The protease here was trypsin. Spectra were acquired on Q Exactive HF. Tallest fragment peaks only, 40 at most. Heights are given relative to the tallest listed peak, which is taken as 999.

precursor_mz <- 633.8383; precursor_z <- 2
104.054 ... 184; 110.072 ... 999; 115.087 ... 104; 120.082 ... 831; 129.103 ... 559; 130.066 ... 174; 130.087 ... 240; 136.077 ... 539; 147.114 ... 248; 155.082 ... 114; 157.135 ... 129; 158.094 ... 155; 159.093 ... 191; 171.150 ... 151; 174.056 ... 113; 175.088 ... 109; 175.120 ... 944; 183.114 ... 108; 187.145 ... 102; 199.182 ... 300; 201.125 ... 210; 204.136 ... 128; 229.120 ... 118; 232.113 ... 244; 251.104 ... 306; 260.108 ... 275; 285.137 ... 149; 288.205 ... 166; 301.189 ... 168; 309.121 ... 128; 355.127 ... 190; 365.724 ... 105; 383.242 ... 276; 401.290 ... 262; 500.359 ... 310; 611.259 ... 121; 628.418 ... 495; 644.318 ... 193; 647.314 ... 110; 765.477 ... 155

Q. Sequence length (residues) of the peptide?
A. 11 residues long.

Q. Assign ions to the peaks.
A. 110.07 -> Imm-H, 175.12 -> y1, 120.08 -> Imm-F, 628.42 -> y5, 500.36 -> y4, 383.24 -> y6++, 401.29 -> y3, 355.13 -> b4, 288.21 -> y2, 158.09 -> y1-NH3, 765.48 -> y6, 285.14 -> internal-FH, 155.08 -> a2

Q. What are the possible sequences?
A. [-17.0265]-QAGDFHQVIIR 99%

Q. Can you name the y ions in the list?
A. y1, y2, y3, y4, y5 and y6.

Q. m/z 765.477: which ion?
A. The peak at m/z 765.477 belongs to y6, i.e. the last 6 residues (HQVIIR), charge 1+.